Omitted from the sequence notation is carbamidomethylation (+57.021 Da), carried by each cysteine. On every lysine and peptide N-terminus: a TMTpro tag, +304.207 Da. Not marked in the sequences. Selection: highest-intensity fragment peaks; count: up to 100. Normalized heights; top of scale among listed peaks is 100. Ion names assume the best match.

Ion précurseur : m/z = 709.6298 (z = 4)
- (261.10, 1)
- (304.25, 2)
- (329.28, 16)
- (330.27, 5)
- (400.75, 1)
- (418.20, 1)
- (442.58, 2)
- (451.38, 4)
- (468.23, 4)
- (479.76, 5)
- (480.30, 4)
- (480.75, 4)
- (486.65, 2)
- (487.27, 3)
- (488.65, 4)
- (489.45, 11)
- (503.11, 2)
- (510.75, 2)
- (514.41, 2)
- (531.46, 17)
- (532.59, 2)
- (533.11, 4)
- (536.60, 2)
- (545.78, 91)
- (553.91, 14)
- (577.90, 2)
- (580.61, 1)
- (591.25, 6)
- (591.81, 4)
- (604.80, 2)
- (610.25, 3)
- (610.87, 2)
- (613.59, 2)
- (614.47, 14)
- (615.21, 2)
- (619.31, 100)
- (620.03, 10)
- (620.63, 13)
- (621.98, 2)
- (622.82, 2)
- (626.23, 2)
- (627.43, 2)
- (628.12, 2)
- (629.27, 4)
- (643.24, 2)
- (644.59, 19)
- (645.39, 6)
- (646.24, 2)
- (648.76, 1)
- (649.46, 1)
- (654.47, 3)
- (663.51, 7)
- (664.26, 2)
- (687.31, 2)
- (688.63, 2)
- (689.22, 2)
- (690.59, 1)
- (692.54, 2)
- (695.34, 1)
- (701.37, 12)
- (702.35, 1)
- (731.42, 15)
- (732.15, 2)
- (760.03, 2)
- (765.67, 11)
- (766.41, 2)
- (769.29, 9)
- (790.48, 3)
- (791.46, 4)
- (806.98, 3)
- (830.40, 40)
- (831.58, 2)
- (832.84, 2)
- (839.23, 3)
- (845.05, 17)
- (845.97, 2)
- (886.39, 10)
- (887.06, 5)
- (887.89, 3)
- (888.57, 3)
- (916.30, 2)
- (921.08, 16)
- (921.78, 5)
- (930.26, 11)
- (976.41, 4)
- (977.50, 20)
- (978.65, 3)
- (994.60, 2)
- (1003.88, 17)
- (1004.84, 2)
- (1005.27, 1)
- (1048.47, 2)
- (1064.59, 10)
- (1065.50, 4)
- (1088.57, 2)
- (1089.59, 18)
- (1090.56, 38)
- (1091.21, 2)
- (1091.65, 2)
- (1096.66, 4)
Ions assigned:
489.45	y7^2+
531.46	y4
532.59	y4 isotope
627.43	y5-NH3
644.59	y5
645.39	y5 isotope
701.37	b11^2+
765.67	b12^2+ or y12-H2O^2+
830.40	y6
831.58	y6 isotope
886.39	b14^2+
921.08	b15-H2O^2+
930.26	b15^2+
977.50	y7
978.65	y7 isotope
1003.88	b16^2+
1064.59	y8
1065.50	y8 isotope
1096.66	b17^2+
Proposed peptide: LDRDPASGTALQEISFWLNLER 99%
Mods: only the fixed ones
Chemical formula: C120[13C]7H200N32[15N]2O39
Theoretical neutral mass: 2834.4887 Da
Precursor mass error: +0.5 ppm
Intensity explained: 29%
Backbone bonds with an ion: 6 of 21
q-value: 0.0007
From protein: Cytoplasmic dynein 1 heavy chain 1 (Dync1h1, Q9JHU4)
Residues the ladder does not order: L1-L11, Q12-I14, N19-R22

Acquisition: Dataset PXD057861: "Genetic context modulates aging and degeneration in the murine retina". Sample source (organism): Mus musculus. Sample conditions: material: retina; mixed conditions: nine mouse strains at 4, 12 and 18 months, both sexes, plus pooled carrier channel. Digestion: trypsin. Setup: Orbitrap Eclipse, CID. Fragments were measured at unit resolution, so match them within 0.5 m/z.